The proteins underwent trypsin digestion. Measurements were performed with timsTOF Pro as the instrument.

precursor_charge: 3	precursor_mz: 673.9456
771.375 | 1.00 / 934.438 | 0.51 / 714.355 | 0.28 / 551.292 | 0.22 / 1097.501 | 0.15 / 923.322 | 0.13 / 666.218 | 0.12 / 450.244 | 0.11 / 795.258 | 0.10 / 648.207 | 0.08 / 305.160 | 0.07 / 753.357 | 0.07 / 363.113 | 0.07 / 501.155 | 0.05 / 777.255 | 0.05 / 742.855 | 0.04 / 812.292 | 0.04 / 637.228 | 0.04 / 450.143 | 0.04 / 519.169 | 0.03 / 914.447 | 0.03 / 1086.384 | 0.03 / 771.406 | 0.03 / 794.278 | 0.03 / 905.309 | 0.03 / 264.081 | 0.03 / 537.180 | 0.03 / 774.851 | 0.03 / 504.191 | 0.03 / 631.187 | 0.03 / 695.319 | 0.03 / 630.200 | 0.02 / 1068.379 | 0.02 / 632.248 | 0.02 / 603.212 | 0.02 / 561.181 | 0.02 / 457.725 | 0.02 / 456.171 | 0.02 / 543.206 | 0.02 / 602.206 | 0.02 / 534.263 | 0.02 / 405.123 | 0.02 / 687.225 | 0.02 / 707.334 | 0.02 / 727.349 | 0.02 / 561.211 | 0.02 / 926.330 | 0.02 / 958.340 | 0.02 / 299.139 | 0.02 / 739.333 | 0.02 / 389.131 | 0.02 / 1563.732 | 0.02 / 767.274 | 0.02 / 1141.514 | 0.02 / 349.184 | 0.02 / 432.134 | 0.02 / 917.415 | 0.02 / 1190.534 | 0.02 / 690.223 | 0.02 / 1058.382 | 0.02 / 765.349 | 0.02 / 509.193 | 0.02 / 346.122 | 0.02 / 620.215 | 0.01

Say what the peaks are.
771.375	y7
934.438	y8
714.355	y6
551.292	y5
1097.501	y9
923.322	b8
666.218	b6
450.244	y4
795.258	b7
648.207	b6-18
305.160	y2-17
363.113	b3
777.255	b7-18
450.143	b4
519.169	b5-18
1086.384	b9
905.309	b8-18
264.081	a2
537.180	b5
1068.379	b9-18
534.263	y5-17
432.134	b4-18
917.415	y8-17
1058.382	a9
346.122	int(SEE)

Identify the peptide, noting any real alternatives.
  C(cam)MASSEEQYYGYTGAFR, probability 0.99

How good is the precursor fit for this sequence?
theoretical_mz=673.9452; error=+0.5 ppm.

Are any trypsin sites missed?
Missed sites: 0.

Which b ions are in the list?
b3, b4, b5, b6, b7, b8 and b9.

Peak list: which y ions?
y4, y5, y6, y7, y8 and y9.